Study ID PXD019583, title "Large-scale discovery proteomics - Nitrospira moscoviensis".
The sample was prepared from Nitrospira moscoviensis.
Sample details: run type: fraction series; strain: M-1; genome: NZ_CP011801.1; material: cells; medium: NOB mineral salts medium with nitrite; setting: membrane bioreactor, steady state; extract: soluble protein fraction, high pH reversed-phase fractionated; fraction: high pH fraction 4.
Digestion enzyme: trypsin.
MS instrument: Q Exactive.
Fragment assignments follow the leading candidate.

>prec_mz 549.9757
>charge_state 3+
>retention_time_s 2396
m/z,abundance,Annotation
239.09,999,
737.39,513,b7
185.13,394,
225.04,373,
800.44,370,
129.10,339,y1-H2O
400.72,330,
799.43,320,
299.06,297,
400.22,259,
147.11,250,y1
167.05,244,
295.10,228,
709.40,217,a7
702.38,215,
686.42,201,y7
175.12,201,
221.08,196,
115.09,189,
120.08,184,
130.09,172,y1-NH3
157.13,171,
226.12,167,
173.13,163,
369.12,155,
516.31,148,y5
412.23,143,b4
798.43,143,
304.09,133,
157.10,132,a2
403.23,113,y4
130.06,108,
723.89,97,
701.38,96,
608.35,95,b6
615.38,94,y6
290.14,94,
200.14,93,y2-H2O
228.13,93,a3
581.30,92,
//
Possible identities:
- SPARPVEPQAVLNAAK, 0.99
Chemical formula: C72H122N22O22; Calculated mass: 1646.9104 Da; Bond coverage: 8 of 15; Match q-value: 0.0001; Observed mass: 1646.905 Da